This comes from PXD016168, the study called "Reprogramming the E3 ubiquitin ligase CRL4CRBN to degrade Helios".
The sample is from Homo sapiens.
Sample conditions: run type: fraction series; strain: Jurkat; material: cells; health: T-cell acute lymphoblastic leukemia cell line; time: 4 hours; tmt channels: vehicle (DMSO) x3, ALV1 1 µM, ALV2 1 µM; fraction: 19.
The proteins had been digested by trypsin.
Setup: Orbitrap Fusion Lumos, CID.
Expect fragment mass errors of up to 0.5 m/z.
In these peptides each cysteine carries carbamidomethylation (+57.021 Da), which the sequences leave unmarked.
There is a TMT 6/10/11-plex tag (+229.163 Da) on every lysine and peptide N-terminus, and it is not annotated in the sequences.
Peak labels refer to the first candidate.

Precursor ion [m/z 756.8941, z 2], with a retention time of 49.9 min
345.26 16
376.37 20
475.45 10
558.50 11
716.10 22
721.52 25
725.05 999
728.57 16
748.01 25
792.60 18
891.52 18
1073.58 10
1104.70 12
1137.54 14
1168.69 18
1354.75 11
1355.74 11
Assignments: 345.26 -> b1, 376.37 -> y1, 475.45 -> y2, 721.52 -> b4, 748.01 -> p-H2O++, 891.52 -> b6, 1137.54 -> b8
Proposed peptides:
* DSCEGLM[Oxidation]VK 90%
Modifications: oxidation on M7
Chemical formula: C57[13C]8H111N13[15N]2O21S2
Error: +0.5 ppm
Explained intensity: 10%
Bonds covered: 5 of 8
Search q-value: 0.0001
Species: Homo sapiens
Observed mass: 1511.774 Da